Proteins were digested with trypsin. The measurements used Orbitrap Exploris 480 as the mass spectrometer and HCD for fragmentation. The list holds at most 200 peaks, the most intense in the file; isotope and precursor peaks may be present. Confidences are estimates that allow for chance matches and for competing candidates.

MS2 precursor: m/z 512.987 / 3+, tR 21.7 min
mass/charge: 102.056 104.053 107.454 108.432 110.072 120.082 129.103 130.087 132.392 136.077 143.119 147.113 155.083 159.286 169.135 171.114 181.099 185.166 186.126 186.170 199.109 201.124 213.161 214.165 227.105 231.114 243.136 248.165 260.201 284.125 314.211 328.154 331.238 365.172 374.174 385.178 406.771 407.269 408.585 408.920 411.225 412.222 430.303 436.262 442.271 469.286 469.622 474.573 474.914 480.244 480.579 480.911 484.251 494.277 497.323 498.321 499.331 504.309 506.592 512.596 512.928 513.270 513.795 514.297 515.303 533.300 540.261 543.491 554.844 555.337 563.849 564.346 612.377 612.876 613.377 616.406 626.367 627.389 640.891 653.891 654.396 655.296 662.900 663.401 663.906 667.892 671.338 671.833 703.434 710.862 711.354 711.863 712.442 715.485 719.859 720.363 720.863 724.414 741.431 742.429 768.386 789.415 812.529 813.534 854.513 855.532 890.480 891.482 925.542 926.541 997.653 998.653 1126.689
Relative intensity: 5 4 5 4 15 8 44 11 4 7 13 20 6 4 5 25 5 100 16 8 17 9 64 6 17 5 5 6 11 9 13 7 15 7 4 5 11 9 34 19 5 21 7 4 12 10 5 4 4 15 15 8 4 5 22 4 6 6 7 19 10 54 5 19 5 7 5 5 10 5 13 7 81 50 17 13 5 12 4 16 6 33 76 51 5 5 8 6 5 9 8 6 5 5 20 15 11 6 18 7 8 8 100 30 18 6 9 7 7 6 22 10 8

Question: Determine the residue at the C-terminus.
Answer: That is lysine (K).

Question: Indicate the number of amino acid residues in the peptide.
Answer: 15 residues long.

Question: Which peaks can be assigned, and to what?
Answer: 102.056 (E immonium), 129.103 (y1-H2O), 130.087 (y1-NH3), 143.119 (internal VA-CO), 147.113 (y1), 171.114 (internal VA), 181.099 (internal TP-H2O), 185.166 (a2), 186.126 (internal GK), 186.170 (a2 isotope), 199.109 (internal TP), 201.124 (internal VT), 213.161 (b2), 214.165 (b2 isotope), 227.105 (internal PE), 260.201 (y2), 284.125 (internal PEG), 314.211 (b3), 328.154 (internal TPE), 331.238 (y3), 385.178 (internal TPEG), 406.771 (y8++), 408.585 (y12+++), 408.920 (y12+++ isotope), 412.222 (internal PEGK), 430.303 (y4), 442.271 (y13+++), 499.331 (y10++), 554.844 (y11-H2O++), 555.337 (y11-NH3++), 563.849 (y11++), 564.346 (y11++ isotope), 612.377 (y12++), 612.876 (y12++ isotope), 613.377 (y12++ 2nd isotope), 616.406 (y6), 653.891 (y13-H2O++), 654.396 (y13-H2O++ isotope), 662.900 (y13++), 663.401 (y13++ isotope), 663.906 (y13++ 2nd isotope), 703.434 (y14-H2O++), 712.442 (y14++), 715.485 (y7), 812.529 (y8), 813.534 (y8 isotope), 997.653 (y10), 998.653 (y10 isotope), 1126.689 (y11)

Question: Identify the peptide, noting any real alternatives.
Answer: {"LVTPEGKPVSVVALK": 0.99}